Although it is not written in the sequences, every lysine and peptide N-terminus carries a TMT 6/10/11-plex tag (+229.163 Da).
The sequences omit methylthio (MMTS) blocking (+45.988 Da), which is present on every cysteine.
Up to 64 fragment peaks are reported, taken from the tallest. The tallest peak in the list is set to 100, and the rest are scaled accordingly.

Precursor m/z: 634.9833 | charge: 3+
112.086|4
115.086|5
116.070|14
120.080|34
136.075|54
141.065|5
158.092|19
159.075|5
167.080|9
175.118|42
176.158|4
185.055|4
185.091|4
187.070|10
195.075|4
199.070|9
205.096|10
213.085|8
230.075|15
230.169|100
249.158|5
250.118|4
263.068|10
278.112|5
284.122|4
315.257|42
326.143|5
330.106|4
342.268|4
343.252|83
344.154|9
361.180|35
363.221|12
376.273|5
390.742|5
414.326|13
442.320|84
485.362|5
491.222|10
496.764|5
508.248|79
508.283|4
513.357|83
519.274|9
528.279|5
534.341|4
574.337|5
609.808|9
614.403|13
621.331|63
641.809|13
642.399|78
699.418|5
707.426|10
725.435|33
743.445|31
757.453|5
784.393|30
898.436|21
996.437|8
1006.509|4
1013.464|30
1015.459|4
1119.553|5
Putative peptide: IVAETM[+15.9949]DNYLFGER
Confidence: 99%
Elemental formula: C81[13C]4H132N19[15N]O27S
Cleavages seen: 12 of 13
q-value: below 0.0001
Measured neutral mass: 1901.928 Da
Fragment matches: 112.086 = imm(R-NH3), 120.080 = imm(F), 136.075 = imm(Y), 158.092 = y1-NH3+, 159.075 = internal-GE-CO, 175.118 = y1+, 187.070 = internal-GE, 205.096 = internal-FG, 230.075 = internal-DN, 230.169 = cleaved tag, 250.118 = internal-NY-CO, 263.068 = internal-M[+15.9949]D, 278.112 = internal-NY, 315.257 = a1+, 343.252 = b1+, 344.154 = y3-NH3+, 361.180 = y3+, 414.326 = a2+, 442.320 = b2+, 485.362 = a3+, 491.222 = y4-NH3+, 508.248 = y4+, 513.357 = b3+, 614.403 = a4+, 621.331 = y5+, 642.399 = b4+, 725.435 = b5-H2O+, 743.445 = b5+, 784.393 = y6+, 898.436 = y7+, 996.437 = y8-NH3+, 1013.464 = y8+, 1119.553 = b8+

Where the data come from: Species in the dataset: Mus musculus and Rattus norvegicus. Protease used: trypsin. Measurements were performed with Q Exactive HF as the instrument.